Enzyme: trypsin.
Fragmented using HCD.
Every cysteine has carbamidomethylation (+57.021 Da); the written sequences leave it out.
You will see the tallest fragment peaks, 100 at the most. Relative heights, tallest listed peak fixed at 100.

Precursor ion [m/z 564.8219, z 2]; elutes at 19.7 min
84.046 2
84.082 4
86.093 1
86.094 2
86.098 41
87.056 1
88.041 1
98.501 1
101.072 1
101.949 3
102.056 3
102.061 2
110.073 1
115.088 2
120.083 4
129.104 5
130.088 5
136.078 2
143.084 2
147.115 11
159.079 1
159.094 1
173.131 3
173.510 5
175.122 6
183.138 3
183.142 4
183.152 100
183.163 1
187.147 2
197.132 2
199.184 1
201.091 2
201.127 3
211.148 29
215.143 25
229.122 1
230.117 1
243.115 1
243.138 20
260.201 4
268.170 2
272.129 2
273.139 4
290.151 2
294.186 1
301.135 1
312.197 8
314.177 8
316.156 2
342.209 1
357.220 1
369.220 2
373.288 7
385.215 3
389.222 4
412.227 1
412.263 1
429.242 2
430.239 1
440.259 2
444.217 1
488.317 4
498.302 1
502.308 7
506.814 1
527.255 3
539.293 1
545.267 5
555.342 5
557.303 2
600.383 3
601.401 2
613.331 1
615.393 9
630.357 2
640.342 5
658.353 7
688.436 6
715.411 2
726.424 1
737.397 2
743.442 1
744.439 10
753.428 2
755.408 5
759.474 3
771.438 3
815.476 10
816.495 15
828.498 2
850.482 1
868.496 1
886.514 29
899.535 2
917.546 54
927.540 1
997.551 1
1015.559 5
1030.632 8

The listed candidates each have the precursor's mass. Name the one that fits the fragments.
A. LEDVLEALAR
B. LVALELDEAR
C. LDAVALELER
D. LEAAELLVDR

D. A count of matched b and y ions gives 4 for A, 2 for B, 3 for C and 12 for D.

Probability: 0.99
Identified fragments: [(175.122, "y1 +R"), (290.151, "y2 +D"), (389.222, "y3 +V"), (502.308, "y4 +L"), (615.393, "y5 +L"), (744.439, "y6 +E"), (815.476, "y7 +A"), (886.514, "y8 +A"), (1015.559, "y9 +E"), (243.138, "b2 +LE"), (314.177, "b3 +A"), (385.215, "b4 +A"), (726.424, "y6-H2O"), (868.496, "y8-H2O"), (997.551, "y9-H2O"), (215.143, "a2"), (357.220, "a4"), (272.129, "internal EAA"), (84.046, "Imm-E-H2O"), (86.098, "Imm-L/I"), (88.041, "Imm-D"), (102.056, "Imm-E")]